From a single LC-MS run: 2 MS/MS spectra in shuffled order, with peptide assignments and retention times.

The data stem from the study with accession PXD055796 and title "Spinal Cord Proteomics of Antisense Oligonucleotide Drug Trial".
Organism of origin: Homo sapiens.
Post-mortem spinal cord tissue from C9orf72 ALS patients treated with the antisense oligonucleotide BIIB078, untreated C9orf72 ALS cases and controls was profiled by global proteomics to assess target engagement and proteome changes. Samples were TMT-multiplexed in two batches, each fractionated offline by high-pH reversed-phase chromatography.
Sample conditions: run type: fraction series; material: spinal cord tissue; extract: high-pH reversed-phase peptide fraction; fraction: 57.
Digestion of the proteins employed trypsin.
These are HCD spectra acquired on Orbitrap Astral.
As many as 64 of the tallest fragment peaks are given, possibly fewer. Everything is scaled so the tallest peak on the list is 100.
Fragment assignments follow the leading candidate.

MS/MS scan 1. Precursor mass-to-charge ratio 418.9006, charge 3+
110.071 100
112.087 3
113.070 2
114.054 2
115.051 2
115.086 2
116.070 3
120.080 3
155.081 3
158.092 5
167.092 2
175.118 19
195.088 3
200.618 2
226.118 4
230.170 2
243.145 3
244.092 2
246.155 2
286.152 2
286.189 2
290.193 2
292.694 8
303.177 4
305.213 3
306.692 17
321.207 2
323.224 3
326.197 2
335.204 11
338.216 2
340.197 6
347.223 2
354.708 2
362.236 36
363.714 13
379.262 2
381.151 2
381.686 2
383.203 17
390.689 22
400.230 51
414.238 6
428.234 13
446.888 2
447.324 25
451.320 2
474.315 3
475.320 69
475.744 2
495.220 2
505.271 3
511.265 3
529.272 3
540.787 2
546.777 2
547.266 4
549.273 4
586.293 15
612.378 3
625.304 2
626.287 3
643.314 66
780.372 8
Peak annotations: 175.118 (y1 +R) | 246.155 (y2 +A) | 303.177 (y3 +G) | 400.230 (y4 +P) | 200.618 (y4++) | 529.272 (y5 +E) | 586.293 (y6 +G) | 643.314 (y7 +G) | 780.372 (y8 +H) | 390.689 (y8++) | 362.236 (b1 +[TMTpro]-G) | 475.320 (b2 +L) | 612.378 (b3 +H) | 306.692 (b3++) | 335.204 (b4++ +G) | 363.714 (b5++ +G) | 428.234 (b6++ +E) | 505.271 (b8++ +PG) | 540.787 (b9++ +A) | 158.092 (y1-NH3) | 286.152 (y3-NH3) | 383.203 (y4-NH3) | 511.265 (y5-H2O) | 625.304 (y7-H2O) | 626.287 (y7-NH3) | 381.686 (y8-H2O++) | 326.197 (b4-H2O++) | 354.708 (b5-H2O++) | 447.324 (a2) | 115.051 (int. GG) | 155.081 (int. PG) | 167.092 (int. HG-CO) | 195.088 (int. HG) | 226.118 (int. PGA) | 244.092 (int. GGE) | 381.151 (int. HGGE) | 110.071 (H immonium) | 112.087 (R-NH3 immonium) | 305.213 (tag ion)
Peptide: [TMTpro]-GLHGGEPGAR [very high]
RT: 1.5 min

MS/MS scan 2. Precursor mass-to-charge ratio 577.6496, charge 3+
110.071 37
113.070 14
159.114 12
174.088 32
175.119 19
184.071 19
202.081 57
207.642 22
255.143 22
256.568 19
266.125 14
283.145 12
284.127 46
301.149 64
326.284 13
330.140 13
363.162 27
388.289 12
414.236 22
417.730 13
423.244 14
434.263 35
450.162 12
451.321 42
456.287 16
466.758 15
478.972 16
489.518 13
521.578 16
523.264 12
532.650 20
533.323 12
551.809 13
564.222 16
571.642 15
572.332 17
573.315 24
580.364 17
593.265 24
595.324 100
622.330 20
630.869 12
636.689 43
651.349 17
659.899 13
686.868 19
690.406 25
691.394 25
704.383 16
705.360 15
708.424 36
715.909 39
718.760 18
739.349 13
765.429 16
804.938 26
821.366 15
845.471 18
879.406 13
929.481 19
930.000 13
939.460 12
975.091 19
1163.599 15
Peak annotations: 451.321 (y1 +K[TMTpro]) | 580.364 (y2 +E) | 708.424 (y3 +Q) | 845.471 (y4 +H) | 423.244 (y4++) | 466.758 (y5++ +S) | 551.809 (y7++ +GL) | 595.324 (y8++ +S) | 715.909 (y10++ +LQ) | 765.429 (y11++ +V) | 202.081 (b2 +NS) | 301.149 (b3 +V) | 414.236 (b4 +L) | 690.406 (y3-H2O) | 691.394 (y3-NH3) | 184.071 (b2-H2O) | 283.145 (b3-H2O) | 284.127 (b3-NH3) | 174.088 (a2) | 571.642 (precursor-H2O+++) | 266.125 (int. HQ) | 110.071 (H immonium)
Peptide: NSVLQSGLSHQEK[TMTpro] [very high]
RT: 1.9 min